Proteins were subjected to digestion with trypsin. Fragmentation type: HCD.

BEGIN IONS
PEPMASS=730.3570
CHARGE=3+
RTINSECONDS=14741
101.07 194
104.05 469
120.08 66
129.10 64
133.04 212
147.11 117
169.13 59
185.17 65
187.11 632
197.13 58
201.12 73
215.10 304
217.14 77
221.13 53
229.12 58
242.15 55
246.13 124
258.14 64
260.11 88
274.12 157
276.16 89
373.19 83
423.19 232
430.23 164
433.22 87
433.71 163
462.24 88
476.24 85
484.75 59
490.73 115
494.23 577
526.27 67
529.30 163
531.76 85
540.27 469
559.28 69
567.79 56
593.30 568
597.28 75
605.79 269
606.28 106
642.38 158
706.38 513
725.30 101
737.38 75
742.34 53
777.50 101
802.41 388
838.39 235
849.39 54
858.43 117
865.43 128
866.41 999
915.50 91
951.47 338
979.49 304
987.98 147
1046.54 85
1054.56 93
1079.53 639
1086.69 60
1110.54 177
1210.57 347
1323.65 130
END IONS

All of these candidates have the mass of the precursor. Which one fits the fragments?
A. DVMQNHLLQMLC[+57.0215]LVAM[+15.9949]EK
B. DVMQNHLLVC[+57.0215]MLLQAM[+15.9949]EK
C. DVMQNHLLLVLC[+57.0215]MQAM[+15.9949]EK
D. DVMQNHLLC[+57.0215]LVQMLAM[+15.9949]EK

A - DVMQNHLLQMLC[+57.0215]LVAM[+15.9949]EK. b and y ions with a match: 23 for A, 14 for B, 11 for C and 14 for D.

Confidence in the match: 99%
Fragment assignments: 147.11 = y1, 276.16 = y2, 423.19 = y3, 494.23 = y4, 593.30 = y5, 706.38 = y6, 866.41 = y7, 433.71 = y7(2+), 979.49 = y8, 1110.54 = y9, 858.43 = y14(2+), 987.98 = y16(2+), 215.10 = b2, 725.30 = b6, 838.39 = b7, 951.47 = b8, 476.24 = b8(2+), 1079.53 = b9, 540.27 = b9(2+), 1210.57 = b10, 605.79 = b10(2+), 1323.65 = b11, 742.34 = b12(2+), 129.10 = y1-H2O, 258.14 = y2-H2O, 430.23 = y4-CH4SO, 529.30 = y5-CH4SO, 642.38 = y6-CH4SO, 802.41 = y7-CH4SO, 849.39 = y7-NH3, 915.50 = y8-CH4SO, 1046.54 = y9-CH4SO, 531.76 = b9-NH3(2+), 597.28 = b10-NH3(2+), 187.11 = a2, 242.15 = internal LQ, 246.13 = internal LC[+57.0215]-CO, 260.11 = internal MQ, 274.12 = internal LC[+57.0215], 373.19 = internal LQM, 101.07 = imm(Q), 104.05 = imm(M), 133.04 = imm(C(cam))